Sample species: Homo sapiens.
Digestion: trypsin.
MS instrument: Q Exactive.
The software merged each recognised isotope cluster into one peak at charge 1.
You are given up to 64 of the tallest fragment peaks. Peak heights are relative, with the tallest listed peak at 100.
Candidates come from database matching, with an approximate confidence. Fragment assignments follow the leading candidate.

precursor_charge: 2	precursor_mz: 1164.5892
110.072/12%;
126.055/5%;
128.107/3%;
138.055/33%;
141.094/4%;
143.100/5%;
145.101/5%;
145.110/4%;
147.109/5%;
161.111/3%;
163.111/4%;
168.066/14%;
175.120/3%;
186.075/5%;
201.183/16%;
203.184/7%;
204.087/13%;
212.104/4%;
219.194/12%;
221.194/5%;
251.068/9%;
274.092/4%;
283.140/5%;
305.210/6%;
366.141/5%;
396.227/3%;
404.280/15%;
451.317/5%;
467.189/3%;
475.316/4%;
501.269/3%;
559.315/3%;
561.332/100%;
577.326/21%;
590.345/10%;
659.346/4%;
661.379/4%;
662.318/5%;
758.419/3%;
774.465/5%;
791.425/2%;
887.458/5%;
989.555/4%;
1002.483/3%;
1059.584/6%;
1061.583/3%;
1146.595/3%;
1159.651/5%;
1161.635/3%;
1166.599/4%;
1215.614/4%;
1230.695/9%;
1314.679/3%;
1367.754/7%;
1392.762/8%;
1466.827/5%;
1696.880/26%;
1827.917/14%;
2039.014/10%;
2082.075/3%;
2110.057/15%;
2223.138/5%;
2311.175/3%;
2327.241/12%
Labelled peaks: y5 (501.269), b1 (404.280), b2 (475.316), b3 (590.345), b4 (661.379), b5 (774.465), b7 (989.555), b9 (1159.651), b10 (1230.695), b11 (1367.754), b12 (1466.827), b13++ (791.425), b14 (1696.880), b15 (1827.917), b17 (2039.014), b18 (2110.057), b19 (2223.138), int(PNA) (283.140), int(PNAL) (396.227), int(HVDD) (467.189), imm H (110.072), tag ion (305.210)
Match: [iTRAQ8plex]-VADALTNAVAHVDDMPNALS
Conf.: 99%
Elemental formula: C92[13C]7H162N27[15N]O34S; Monoisotopic mass: 2327.1734 Da; Share of listed intensity explained: 32%; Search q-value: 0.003; From protein: Hemoglobin subunit alpha (HBA1, P69905); Protein's organism: Homo sapiens; Specificity: one end was not made by the enzyme; Order not shown by the fragments: T6-N7, A8-V9, P16-N17